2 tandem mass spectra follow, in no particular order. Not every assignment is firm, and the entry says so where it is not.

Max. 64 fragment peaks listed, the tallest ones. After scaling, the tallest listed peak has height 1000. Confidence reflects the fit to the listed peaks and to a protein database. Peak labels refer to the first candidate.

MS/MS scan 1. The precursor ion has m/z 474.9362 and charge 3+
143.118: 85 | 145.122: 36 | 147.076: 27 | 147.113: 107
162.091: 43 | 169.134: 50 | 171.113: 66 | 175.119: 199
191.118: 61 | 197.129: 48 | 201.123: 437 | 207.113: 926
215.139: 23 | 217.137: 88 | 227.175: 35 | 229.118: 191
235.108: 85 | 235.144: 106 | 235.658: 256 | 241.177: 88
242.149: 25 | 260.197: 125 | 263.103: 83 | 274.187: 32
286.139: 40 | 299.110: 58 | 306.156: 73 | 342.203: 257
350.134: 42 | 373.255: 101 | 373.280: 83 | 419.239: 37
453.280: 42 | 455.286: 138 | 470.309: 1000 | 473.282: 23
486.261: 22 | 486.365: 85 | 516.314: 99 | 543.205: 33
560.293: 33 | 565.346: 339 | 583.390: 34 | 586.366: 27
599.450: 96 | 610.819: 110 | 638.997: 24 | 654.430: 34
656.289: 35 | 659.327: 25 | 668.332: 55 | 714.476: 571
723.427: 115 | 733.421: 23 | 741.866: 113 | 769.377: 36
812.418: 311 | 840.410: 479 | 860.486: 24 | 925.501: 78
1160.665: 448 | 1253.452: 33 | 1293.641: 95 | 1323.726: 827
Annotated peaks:
470.309,y4
1323.726,y11
840.410,b7
1160.665,y10
812.418,a7
235.658,y4^2
175.119,y1
235.144,a2
373.255,y3
516.314,y9^2
169.134,internal PV-28
197.129,internal PV
453.280,y4-17
769.377,b6
227.175,internal LL
656.289,b5
654.430,y6
583.390,y5
543.205,b4
274.187,y2
Assignment: VYEELLAIPVVR with a sodium ion in place of a proton (+21.982 Da) (unlocalised), probability 0.90

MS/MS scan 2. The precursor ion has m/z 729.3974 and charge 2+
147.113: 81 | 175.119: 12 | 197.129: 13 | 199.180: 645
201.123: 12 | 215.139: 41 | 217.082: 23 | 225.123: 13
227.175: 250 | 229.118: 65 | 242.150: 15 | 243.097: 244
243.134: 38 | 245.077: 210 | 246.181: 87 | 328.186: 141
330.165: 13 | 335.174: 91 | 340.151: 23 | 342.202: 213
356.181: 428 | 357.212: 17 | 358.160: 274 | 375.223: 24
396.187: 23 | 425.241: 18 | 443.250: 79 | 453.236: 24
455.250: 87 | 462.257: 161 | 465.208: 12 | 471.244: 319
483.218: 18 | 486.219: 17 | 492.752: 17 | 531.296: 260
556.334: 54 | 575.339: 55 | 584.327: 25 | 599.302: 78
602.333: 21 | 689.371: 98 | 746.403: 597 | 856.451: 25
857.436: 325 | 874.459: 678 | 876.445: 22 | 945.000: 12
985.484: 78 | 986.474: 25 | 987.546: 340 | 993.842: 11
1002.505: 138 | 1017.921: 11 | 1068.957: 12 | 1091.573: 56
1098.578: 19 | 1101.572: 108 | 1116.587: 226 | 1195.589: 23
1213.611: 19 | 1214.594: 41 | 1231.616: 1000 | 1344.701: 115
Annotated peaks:
1231.616,y11
874.459,y8
199.180,a2
746.403,y7
987.546,y9
857.436,y8-17
471.244,b4
358.160,internal LDE
227.175,b2
1116.587,y10
342.202,b3
245.077,internal DE
462.257,y4
1344.701,y12
246.181,y2
147.113,y1
443.250,a4
229.118,internal LD
575.339,y5
556.334,a5
1214.594,y11-17
215.139,internal EI-28
243.134,internal EI
856.451,y8-18
584.327,b5
453.236,b4-18
375.223,y3
340.151,internal LDE-18
1195.589,b11-17
217.082,internal SE
1213.611,y11-18
1098.578,y10-18
486.219,internal DEIQ
357.212,y3-18
242.150,internal IQ
330.165,internal LSE
225.123,internal EI-18
201.123,internal LS
Assignment: ILDEIQGNLSEVK, probability 0.75

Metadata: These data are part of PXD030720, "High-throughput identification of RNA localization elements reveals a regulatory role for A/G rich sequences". The specimen is from Mus musculus. The study identifies RNA sequence elements in mouse 3′ UTRs that direct transcripts to neurites, using a massively parallel reporter assay in neuronal cell lines. Proteins binding the identified localization elements were found by pull-down with desthiobiotinylated RNA probes from lysates of differentiated CAD or N2a cells, followed by LC-MS/MS. Digestion enzyme: trypsin. Spectra from Q Exactive HF. The peak lists were processed by MaxQuant, which moves fragments of known charge to their 1+ m/z.